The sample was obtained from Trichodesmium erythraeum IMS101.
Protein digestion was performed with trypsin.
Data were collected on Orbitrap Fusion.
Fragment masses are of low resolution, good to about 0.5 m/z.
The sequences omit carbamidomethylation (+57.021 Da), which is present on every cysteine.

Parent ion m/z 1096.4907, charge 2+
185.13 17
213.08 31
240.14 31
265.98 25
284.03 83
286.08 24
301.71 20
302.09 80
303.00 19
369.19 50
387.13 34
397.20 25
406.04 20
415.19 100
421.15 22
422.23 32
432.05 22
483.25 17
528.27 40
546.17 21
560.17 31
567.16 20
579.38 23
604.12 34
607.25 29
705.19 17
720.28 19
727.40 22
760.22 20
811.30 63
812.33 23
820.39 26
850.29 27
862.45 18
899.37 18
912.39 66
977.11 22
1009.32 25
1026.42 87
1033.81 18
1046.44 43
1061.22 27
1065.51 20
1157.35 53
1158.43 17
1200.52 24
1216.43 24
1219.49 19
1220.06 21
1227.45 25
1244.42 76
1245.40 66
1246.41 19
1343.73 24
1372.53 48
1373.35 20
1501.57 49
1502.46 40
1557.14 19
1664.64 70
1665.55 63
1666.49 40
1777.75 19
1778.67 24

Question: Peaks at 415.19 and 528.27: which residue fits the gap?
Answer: The difference is 113.08, which corresponds to leucine or isoleucine (L/I), residue mass 113.08.

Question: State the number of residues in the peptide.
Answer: 19 residues in total.

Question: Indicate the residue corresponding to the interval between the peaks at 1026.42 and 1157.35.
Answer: With a residue mass of 131.04, methionine (M) matches the gap of 130.93.

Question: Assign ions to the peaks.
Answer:
- 422.23: y3
- 607.25: y5
- 811.30: y7
- 912.39: y8
- 1026.42: y9
- 1157.35: y10
- 579.38: y10++
- 1244.42: y11
- 1372.53: y12
- 1501.57: y13
- 1664.64: y14
- 1777.75: y15
- 302.09: b3
- 415.19: b4
- 528.27: b5
- 820.39: b7
- 1009.32: y9-NH3
- 1227.45: y11-NH3
- 213.08: b2-H2O
- 284.03: b3-H2O
- 397.20: b4-H2O
- 812.33: y7 isotope
- 1158.43: y10 isotope
- 1245.40: y11 isotope
- 1373.35: y12 isotope
- 1502.46: y13 isotope
- 1665.55: y14 isotope
- 1778.67: y15 isotope

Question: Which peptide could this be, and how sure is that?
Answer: ETAIIYEQSMNTGFGQSCR
Confidence: very high, 99%

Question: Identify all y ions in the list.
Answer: y3, y5, y7, y8, y9, y10, y11, y12, y13, y14 and y15.